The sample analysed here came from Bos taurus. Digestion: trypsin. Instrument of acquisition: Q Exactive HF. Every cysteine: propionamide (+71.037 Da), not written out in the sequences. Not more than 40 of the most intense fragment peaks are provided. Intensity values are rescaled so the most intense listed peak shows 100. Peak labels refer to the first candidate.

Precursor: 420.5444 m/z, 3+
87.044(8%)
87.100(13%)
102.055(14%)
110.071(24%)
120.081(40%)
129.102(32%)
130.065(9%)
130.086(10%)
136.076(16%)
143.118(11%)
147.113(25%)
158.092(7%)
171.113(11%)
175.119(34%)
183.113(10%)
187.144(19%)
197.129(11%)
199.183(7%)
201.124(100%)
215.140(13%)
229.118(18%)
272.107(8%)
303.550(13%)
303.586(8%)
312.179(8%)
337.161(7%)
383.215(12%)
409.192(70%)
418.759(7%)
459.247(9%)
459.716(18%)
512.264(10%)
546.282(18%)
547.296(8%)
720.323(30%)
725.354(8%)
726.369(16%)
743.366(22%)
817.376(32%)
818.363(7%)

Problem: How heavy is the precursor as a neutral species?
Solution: Taking the proton mass 1.00728 off the m/z and then multiplying by 3 gives 1258.611 Da.

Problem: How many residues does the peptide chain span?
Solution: It contains 10 residues.

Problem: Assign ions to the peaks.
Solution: 175.119 is y1, 383.215 is y3, 546.282 is y4, 720.323 is y5, 817.376 is y6, 409.192 is y6^2, 459.716 is y7^2, 229.118 is b2, 158.092 is y1-17, 201.124 is a2, 187.144 is internal LT-28, 197.129 is internal LT-18, 215.140 is internal LT, 272.107 is internal PC, 110.071 is imm(H), 136.076 is imm(Y)

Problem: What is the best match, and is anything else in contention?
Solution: DLLTPCYHAR
Conf.: high

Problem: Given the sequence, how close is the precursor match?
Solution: The computed m/z is 420.5449; the error is therefore -1.2 ppm.

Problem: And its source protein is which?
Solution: Beta-hexosaminidase (LOC786974, A0AAA9TP79), residues 293 to 302 (shared; other genes: 1).